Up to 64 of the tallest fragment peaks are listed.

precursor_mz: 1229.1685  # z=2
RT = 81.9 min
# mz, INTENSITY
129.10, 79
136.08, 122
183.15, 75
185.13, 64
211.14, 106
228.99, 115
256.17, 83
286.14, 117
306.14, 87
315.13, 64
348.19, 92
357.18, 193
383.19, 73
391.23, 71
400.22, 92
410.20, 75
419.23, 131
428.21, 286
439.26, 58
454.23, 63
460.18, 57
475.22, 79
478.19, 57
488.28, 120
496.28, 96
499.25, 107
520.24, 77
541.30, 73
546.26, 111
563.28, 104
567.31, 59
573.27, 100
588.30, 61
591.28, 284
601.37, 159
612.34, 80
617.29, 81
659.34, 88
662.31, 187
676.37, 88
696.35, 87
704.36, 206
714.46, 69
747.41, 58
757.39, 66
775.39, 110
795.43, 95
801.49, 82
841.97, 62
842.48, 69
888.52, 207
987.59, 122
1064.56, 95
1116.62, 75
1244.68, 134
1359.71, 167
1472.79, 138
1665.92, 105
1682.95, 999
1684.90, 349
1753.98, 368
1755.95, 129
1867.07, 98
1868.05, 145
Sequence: GDLAAYLAPIIDQEVSSILNQVK - very strong
Modified residues: none
Formula: C110H181N27O36
Observed mass: 2456.322 Da
Residues the ladder does not order: G1-L3, P9-I10, N20-K23
Annotated peaks:
1682.95  y15
1753.98  y16
428.21  b5
591.28  b6
888.52  y8
704.36  b7
357.18  b4
1359.71  y12
601.37  y5
1472.79  y13
1244.68  y11
419.23  internal LAAY
136.08  immonium Y
987.59  y9
488.28  y4
286.14  b3
775.39  b8
211.14  internal PI
1665.92  y15-NH3
563.28  a6
573.27  b6-H2O
1867.07  y17
400.22  a5
348.19  internal AYL
676.37  a7
306.14  internal AAY
256.17  internal LAA
801.49  y7
129.10  y1-H2O
410.20  b5-H2O
1116.62  y10
183.15  internal PI-CO
842.48  y15 2+ 13C
714.46  y6
757.39  b8-H2O
185.13  internal LA
841.97  y15 2+
567.31  internal PIIDQ
747.41  a8
439.26  internal PIID

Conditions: The digest was prepared with trypsin. Run on Orbitrap Exploris 480, fragmented with HCD.